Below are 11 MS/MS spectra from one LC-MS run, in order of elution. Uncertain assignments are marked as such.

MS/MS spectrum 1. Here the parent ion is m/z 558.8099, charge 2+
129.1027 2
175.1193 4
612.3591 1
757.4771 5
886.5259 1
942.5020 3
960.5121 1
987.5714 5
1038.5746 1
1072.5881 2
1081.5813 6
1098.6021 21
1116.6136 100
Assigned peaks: {"175.1193": "y1 +R", "757.4771": "y6", "886.5259": "y7 +E", "987.5714": "y8 +T", "942.5020": "b8", "612.3591": "y5-17", "1116.6136": "precursor"}
Proposed peptide: ETEKQAVRR
Assignment confidence: 90%
Alternative assignments: nothing close

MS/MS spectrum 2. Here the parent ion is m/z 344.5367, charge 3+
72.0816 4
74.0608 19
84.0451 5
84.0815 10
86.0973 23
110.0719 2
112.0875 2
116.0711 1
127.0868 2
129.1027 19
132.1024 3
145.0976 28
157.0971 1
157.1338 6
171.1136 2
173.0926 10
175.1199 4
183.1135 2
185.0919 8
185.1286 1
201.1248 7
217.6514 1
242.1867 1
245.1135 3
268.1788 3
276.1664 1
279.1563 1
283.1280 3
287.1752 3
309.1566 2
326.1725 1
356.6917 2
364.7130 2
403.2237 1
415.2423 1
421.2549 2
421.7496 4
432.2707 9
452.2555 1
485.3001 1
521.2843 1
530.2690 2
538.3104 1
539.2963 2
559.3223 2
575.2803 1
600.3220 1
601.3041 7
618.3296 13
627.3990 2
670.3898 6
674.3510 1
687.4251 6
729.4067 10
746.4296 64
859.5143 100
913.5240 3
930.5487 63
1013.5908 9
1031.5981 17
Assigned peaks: {"175.1199": "y1 +R", "276.1664": "y2 +T", "432.2707": "y3 +R", "618.3296": "y5 +AD", "746.4296": "y6 +K", "859.5143": "y7 +I", "287.1752": "y7(3+)", "930.5487": "y8 +A", "173.0926": "b2 +TA", "415.2423": "y3-17", "530.2690": "y4-17", "600.3220": "y5-18", "601.3041": "y5-17", "729.4067": "y6-17", "364.7130": "y6-18(2+)", "421.2549": "y7-18(2+)", "421.7496": "y7-17(2+)", "913.5240": "y8-17", "74.0608": "a1", "145.0976": "a2", "1031.5981": "precursor", "157.1338": "int AI-28", "185.1286": "int AI", "242.1867": "int IK", "84.0815": "imm K-17", "86.0973": "imm L/I", "112.0875": "imm R-17"}
Proposed peptide: TAIKADRTR
Assignment confidence: 99%
Alternative assignments: nothing close

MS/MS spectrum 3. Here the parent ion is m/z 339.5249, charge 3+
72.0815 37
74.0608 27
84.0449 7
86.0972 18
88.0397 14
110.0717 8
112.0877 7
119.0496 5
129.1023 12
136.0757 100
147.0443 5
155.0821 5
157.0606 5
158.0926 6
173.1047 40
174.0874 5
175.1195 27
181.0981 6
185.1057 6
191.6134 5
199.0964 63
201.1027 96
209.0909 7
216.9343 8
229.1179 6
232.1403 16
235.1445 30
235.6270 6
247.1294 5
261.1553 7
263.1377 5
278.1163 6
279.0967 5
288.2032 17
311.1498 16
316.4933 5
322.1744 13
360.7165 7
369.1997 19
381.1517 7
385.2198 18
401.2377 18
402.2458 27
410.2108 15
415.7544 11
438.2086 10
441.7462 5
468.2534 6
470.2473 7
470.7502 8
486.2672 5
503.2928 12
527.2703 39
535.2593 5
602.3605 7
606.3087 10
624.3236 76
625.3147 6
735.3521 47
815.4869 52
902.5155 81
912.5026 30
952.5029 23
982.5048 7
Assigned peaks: {"175.1195": "y1 +R", "288.2032": "y2 +L", "402.2458": "y3 +N", "503.2928": "y4 +T", "602.3605": "y5 +V", "815.4869": "y7 +GR", "902.5155": "y8 +S", "158.0926": "y1-17", "385.2198": "y3-17", "486.2672": "y4-17", "174.0874": "a2", "72.0815": "imm V", "74.0608": "imm T", "86.0972": "imm L/I", "112.0877": "imm R-17"}
Proposed peptide: NSGRVTNLR
Assignment confidence: 99%
Alternative assignments: nothing close
Apparently also in the isolation window: YVEPGTHGR (3+, m/z 339.17): y2 232.1403, b2 263.1377, y3 369.1997, y4 470.2473, y5 527.2703, y6 624.3236

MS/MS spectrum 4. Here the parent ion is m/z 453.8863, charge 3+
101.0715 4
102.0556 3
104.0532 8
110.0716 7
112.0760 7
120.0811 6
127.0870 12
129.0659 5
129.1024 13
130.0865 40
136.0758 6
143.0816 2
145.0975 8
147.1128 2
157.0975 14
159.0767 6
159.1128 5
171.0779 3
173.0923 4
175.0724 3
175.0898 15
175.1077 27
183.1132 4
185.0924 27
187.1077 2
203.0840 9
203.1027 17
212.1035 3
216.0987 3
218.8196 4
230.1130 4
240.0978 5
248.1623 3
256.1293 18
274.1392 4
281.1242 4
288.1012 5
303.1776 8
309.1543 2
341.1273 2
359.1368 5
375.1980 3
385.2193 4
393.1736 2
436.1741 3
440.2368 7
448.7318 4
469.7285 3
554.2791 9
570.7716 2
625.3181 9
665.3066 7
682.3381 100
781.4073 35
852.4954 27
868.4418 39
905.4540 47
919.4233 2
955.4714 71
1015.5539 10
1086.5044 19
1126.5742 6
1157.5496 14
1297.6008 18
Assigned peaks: {"303.1776": "y2 +QR", "440.2368": "y3 +H", "554.2791": "y4 +N", "625.3181": "y5 +A", "682.3381": "y6 +G", "781.4073": "y7 +V", "868.4418": "y8 +S", "955.4714": "y9 +S", "1086.5044": "y10 +M", "1157.5496": "y11 +A", "203.1027": "b2 +TT", "274.1392": "b3 +A", "665.3066": "y6-17", "469.7285": "y9-17(2+)", "185.0924": "b2-18", "256.1293": "b3-18", "175.1077": "a2", "129.0659": "int GA", "129.1024": "int VG-28", "145.0975": "int TA-28", "157.0975": "int VG", "159.1128": "int SV-28", "173.0923": "int TA", "175.0724": "int SS", "175.0898": "int AM-28", "187.1077": "int SV", "203.0840": "int AM", "101.0715": "imm Q", "104.0532": "imm M", "110.0716": "imm H"}
Proposed peptide: TTAMSSVGANHQR
Assignment confidence: 99%
Alternative assignments: nothing close

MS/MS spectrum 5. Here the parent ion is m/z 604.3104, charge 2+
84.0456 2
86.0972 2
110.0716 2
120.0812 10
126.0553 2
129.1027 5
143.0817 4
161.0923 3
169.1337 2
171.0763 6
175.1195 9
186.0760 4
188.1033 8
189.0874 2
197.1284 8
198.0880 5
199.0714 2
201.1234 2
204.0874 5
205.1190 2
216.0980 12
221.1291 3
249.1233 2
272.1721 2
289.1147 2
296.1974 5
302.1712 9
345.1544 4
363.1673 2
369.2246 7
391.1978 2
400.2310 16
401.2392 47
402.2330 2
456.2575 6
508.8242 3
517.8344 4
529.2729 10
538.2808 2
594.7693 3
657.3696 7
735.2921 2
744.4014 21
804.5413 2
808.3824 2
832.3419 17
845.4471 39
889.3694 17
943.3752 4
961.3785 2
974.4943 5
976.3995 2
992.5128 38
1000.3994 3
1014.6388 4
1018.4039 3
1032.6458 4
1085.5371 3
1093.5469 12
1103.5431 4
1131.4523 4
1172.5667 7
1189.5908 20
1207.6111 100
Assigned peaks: {"175.1195": "y1 +R", "400.2310": "y3 +PQ", "529.2729": "y4 +E", "657.3696": "y5 +K", "744.4014": "y6 +S", "845.4471": "y7 +T", "992.5128": "y8 +F", "216.0980": "b2 +NT", "363.1673": "b3 +F", "808.3824": "b7", "974.4943": "y8-18", "538.2808": "y9-18(2+)", "198.0880": "b2-18", "199.0714": "b2-17", "345.1544": "b3-18", "188.1033": "a2", "1207.6111": "precursor", "84.0456": "imm E-18", "120.0812": "imm F"}
Proposed peptide: NTFTSKEPQR
Assignment confidence: 99%
Alternative assignments: nothing close

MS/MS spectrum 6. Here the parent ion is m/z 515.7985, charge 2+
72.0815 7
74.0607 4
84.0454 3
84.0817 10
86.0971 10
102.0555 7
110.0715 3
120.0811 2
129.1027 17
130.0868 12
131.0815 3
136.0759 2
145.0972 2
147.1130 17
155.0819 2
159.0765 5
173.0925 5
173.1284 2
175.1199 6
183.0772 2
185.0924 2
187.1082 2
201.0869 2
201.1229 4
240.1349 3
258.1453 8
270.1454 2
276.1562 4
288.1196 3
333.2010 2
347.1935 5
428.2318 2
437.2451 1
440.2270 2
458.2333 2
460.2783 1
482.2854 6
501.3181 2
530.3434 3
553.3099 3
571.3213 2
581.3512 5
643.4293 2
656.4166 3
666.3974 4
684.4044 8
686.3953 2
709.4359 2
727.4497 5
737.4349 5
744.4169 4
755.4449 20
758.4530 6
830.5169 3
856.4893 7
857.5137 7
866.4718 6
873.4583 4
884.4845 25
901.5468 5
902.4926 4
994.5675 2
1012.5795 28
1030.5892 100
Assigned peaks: {"147.1130": "y1 +K", "276.1562": "y2 +E", "347.1935": "y3 +A", "460.2783": "y4 +L", "830.5169": "y7 +TRL", "901.5468": "y8 +A", "201.0869": "b2 +EA", "458.2333": "b4 +TR", "571.3213": "b5 +L", "684.4044": "b6 +L", "755.4449": "b7 +A", "884.4845": "b8 +E", "129.1027": "y1-18", "130.0868": "y1-17", "258.1453": "y2-18", "183.0772": "b2-18", "440.2270": "b4-18", "553.3099": "b5-18", "666.3974": "b6-18", "737.4349": "b7-18", "866.4718": "b8-18", "102.0555": "a1", "173.0925": "a2", "727.4497": "a7", "856.4893": "a8", "1030.5892": "precursor", "74.0607": "imm T", "84.0454": "imm E-18", "84.0817": "imm K-17", "86.0971": "imm L/I"}
Proposed peptide: EATRLLAEK
Assignment confidence: 99%
Alternative assignments: nothing close
Apparently also in the isolation window: SAEYVGHLR (2+, m/z 516.27): b2 159.0765, y1 175.1199, b3 288.1196, y4 482.2854, y5 581.3512, y6 744.4169, y7 873.4583

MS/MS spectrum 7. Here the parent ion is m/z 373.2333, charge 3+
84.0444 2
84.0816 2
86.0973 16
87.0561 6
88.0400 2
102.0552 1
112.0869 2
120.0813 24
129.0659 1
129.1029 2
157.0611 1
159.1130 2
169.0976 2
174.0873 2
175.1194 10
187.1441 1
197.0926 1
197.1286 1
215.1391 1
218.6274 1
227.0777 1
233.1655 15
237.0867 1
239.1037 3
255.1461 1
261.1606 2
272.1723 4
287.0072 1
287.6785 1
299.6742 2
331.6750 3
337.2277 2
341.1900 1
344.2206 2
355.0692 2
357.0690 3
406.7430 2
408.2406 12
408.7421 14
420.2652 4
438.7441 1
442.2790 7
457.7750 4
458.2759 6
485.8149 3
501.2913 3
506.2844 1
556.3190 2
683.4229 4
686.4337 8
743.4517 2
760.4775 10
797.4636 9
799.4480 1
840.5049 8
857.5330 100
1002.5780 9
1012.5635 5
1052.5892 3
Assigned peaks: {"175.1194": "y1 +R", "337.2277": "y5(2+)", "760.4775": "y6 +S", "857.5330": "y7 +P", "485.8149": "y8(2+) +L", "261.1606": "b2 +FL", "408.2406": "b7(2+)", "272.1723": "y4-17(2+)", "743.4517": "y6-17", "840.5049": "y7-17", "420.2652": "y7-18(2+)", "797.4636": "b7-18", "233.1655": "a2", "187.1441": "int IT-28", "197.1286": "int IT-18", "215.1391": "int IT", "458.2759": "int SITR", "683.4229": "int PSITRK", "84.0816": "imm K-17", "86.0973": "imm L/I", "112.0869": "imm R-17", "120.0813": "imm F"}
Proposed peptide: FLPSITRKR
Assignment confidence: 99%
Alternative assignments: nothing close

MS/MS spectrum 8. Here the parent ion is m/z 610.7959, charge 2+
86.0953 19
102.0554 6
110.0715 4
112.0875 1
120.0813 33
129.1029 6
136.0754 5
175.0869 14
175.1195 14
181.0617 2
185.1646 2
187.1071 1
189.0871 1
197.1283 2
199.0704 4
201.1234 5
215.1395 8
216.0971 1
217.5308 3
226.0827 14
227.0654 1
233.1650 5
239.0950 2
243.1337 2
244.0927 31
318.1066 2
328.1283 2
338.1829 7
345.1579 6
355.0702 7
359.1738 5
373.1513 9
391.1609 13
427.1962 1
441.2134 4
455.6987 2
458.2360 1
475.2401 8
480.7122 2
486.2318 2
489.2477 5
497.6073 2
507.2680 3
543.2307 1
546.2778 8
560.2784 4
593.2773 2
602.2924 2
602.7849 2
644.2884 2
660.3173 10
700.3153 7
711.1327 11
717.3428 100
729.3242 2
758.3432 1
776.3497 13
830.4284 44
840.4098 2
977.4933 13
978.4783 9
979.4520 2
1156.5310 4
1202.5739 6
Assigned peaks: {"175.1195": "y1 +R", "338.1829": "y2 +Y", "475.2401": "y3 +H", "546.2778": "y4 +A", "660.3173": "y5 +N", "717.3428": "y6 +G", "359.1738": "y6(2+)", "830.4284": "y7 +I", "977.4933": "y8 +F", "489.2477": "y8(2+)", "244.0927": "b2 +EN", "391.1609": "b3 +F", "700.3153": "y6-17", "226.0827": "b2-18", "227.0654": "b2-17", "373.1513": "b3-18", "486.2318": "b4-18", "729.3242": "b7-17", "102.0554": "a1", "216.0971": "a2", "86.0953": "imm L/I", "110.0715": "imm H", "112.0875": "imm R-17", "120.0813": "imm F", "136.0754": "imm Y"}
Proposed peptide: ENFIGNAHYR
Assignment confidence: 99%
Alternative assignments: nothing close

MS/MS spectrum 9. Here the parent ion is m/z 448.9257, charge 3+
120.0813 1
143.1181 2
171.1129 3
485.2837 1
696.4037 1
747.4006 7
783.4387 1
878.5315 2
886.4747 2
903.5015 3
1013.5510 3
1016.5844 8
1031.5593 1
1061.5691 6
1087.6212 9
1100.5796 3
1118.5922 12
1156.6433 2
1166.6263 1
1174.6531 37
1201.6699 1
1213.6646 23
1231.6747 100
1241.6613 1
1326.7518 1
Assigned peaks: {"747.4006": "y7", "903.5015": "y8 +R", "1016.5844": "y9 +L", "1087.6212": "y10 +A", "1174.6531": "y11 +S", "1231.6747": "y12 +G", "171.1129": "b2 +LG", "1213.6646": "b12", "886.4747": "y8-17", "1156.6433": "y11-18", "143.1181": "a2"}
Proposed peptide: LGSALRPSTSRSL
Assignment confidence: 99%
Alternative assignments: nothing close

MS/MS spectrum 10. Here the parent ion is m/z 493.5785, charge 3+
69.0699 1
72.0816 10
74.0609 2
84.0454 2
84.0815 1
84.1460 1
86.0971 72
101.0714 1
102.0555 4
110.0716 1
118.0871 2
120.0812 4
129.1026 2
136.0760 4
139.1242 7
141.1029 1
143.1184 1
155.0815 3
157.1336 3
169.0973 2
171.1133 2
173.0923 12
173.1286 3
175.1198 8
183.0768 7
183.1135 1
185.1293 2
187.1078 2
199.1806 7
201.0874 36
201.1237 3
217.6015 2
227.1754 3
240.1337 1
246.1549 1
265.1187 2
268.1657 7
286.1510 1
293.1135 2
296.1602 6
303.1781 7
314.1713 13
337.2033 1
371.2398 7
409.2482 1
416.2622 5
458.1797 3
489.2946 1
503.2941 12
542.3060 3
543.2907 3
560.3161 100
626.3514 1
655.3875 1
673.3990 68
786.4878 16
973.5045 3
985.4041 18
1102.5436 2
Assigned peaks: {"175.1198": "y1 +R", "489.2946": "y3 +WK", "626.3514": "y4 +H", "973.5045": "y7 +AFE", "1102.5436": "y8 +E", "72.0816": "imm V", "84.0454": "imm E-18", "84.0815": "imm K-17", "102.0555": "imm E", "110.0716": "imm H", "120.0812": "imm F", "136.0760": "imm Y"}
Proposed peptide: NVYEAFEHWKR
Assignment confidence: 75%
Alternative assignments: nothing close
Apparently also in the isolation window: EAILGSIGAR (2+, m/z 493.79): b2 201.0874, y2 246.1549, y3 303.1781, b3 314.1713, y4 416.2622, y5 503.2941, y6 560.3161, y7 673.3990, y8 786.4878

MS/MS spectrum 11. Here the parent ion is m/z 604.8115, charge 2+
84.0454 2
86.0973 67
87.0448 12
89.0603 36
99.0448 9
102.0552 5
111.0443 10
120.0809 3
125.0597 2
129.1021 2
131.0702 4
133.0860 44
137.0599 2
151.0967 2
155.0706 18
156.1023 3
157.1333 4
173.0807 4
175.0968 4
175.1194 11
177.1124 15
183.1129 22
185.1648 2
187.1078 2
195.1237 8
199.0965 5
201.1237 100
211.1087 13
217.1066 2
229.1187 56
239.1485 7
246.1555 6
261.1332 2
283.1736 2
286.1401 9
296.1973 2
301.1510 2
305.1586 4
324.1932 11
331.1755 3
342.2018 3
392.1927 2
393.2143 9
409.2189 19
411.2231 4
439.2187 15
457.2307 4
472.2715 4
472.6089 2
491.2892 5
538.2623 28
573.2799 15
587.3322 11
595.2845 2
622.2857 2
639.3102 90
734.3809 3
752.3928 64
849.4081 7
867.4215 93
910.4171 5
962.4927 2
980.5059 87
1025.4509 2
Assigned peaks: {"175.1194": "y1 +R", "246.1555": "y2 +A", "409.2189": "y3 +Y", "538.2623": "y4 +E", "639.3102": "y5 +T", "752.3928": "y6 +L", "867.4215": "y7 +D", "980.5059": "y8 +L", "229.1187": "b2 +EV", "342.2018": "b3 +L", "457.2307": "b4 +D", "392.1927": "y3-17", "622.2857": "y5-17", "734.3809": "y6-18", "849.4081": "y7-18", "962.4927": "y8-18", "211.1087": "b2-18", "324.1932": "b3-18", "439.2187": "b4-18", "102.0552": "a1", "201.1237": "a2", "84.0454": "imm E-18", "86.0973": "imm L/I"}
Proposed peptide: EVLDLTEYAR
Assignment confidence: 99%
Alternative assignments: nothing close

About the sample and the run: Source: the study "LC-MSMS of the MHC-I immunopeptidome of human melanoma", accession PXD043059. The sample material stems from Homo sapiens. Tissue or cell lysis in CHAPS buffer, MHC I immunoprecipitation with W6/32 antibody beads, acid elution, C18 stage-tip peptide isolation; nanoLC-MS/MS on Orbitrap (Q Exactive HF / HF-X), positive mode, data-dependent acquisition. The sample: extract: MHC class I immunoprecipitated peptides. No protease was used to prepare these peptides.